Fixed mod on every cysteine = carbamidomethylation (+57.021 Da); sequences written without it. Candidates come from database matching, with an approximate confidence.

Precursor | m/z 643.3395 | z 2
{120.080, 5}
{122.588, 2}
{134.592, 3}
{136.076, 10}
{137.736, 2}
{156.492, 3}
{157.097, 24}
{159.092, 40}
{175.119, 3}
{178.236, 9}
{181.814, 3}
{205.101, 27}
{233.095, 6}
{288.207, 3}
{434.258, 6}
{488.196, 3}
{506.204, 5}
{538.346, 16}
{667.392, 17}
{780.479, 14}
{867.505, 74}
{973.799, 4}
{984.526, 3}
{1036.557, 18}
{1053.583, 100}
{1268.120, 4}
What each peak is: 175.119 = y1 | 288.207 = y2 | 538.346 = y4 | 667.392 = y5 | 780.479 = y6 | 867.505 = y7 | 434.258 = y7++ | 1053.583 = y8 | 233.095 = b2 | 506.204 = b4 | 1036.557 = y8-NH3 | 488.196 = b4-H2O | 205.101 = a2 | 159.092 = Imm-W
Candidates, best first:
1. TMWSLEHLLR (99%)
Mods: none | Formula: C58H92N16O15S | Calculated monoisotopic mass: 1284.6649 Da | Precursor error: -0.3 ppm | From protein: UDP-glucuronosyltransferase (LOC113499669, A0A7E5W5U4) | Protein positions: 448-457 | Precursor neutral mass: 1284.664 Da

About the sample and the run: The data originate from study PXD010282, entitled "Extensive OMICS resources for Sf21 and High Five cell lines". Organisms in this study: Spodoptera frugiperda and Trichoplusia ni. The peptides come from proteins digested with trypsin. Multiply charged fragments may be listed at their singly charged m/z, since the data were charge-deconvoluted.